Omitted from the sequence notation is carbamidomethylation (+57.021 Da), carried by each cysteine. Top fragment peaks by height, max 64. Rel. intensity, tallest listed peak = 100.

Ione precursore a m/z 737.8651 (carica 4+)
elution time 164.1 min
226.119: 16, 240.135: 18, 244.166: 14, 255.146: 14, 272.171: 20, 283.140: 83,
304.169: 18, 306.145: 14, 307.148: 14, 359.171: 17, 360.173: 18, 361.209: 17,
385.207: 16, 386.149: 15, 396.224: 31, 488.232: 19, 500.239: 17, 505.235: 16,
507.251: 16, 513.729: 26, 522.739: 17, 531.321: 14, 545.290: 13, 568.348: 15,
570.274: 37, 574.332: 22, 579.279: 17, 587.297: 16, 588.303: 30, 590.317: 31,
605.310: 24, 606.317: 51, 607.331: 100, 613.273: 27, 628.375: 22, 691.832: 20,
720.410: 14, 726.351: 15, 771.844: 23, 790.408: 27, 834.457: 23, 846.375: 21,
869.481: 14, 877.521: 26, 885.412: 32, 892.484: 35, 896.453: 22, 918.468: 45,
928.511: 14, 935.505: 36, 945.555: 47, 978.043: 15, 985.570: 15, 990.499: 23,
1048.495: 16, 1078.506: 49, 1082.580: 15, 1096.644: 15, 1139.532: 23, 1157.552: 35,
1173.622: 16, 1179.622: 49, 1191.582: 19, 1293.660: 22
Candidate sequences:
- STHAGHAGHTSLPQCINPFTNLPHTPR	highly likely
Calculated monoisotopic mass: 2947.4260 Da; Explained intensity: 45%; Protein match: ATP-dependent RNA helicase DHX15 (DHX15, O43143); Organism: Homo sapiens; Stretches of unproven order: S1-S11, P13-Q14, P23-T25, P26-R27
Peak assignments:
226.119  internal-PQ
255.146  y(2)-NH3
272.171  y(2)
304.169  y(5) 2+
359.171  internal-NPF
386.149  internal-PQC
513.729  b(11)-H2O 2+
522.739  b(11) 2+
570.274  b(12)-H2O 2+
579.279  b(12) 2+
590.317  y(10) 2+
607.331  y(5)
613.273  internal-PQCIN
691.832  b(14) 2+
720.410  y(6)
771.844  b(15) 2+
834.457  y(7)
885.412  b(17) 2+
896.453  y(15) 2+
918.468  y(8)-NH3
935.505  y(8)
1082.580  y(9)
1139.532  b(12)-H2O
1157.552  b(12)
1179.622  y(10)
1293.660  y(11)

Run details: The biological source of the sample is Homo sapiens. Sample conditions: material: peripheral blood mononuclear cell nuclear extract; treatment: none (nuclear proteome); extract: nuclear extract, FASP digest; method: label-free, SAX fractionation; fraction: SAX pH 11. Fragmentation type: HCD.